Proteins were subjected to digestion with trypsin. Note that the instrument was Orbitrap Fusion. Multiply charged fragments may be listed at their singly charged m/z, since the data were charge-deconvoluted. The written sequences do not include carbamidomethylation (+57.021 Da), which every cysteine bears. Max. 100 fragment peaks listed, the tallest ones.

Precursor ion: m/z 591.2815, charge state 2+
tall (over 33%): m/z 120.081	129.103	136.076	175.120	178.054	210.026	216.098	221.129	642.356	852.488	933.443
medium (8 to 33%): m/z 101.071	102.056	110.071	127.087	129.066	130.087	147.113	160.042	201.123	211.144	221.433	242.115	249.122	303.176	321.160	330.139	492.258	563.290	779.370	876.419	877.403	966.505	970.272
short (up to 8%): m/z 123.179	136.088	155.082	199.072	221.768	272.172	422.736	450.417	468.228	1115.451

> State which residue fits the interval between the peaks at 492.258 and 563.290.
The observed gap, 71.032, agrees with the residue mass of alanine (A), 71.037.

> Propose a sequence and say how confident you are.
TFGPSEAGYPR
Estimated confidence: 0.99

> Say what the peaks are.
221.129 a(2) | 933.443 y(9) | 136.076 imm. Y | 120.081 imm. F | 175.120 y(1) | 876.419 y(8) | 563.290 y(5) | 492.258 y(4) | 249.122 b(2) | 129.066 int AG | 127.087 int GP-CO | 779.370 y(7) | 101.071 int AG-CO | 242.115 int GPS | 102.056 imm. E | 155.082 int GP | 272.172 y(2)

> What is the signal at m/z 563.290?
At m/z 563.290: y(5), corresponding to the last 5 residues (AGYPR), charge 1+.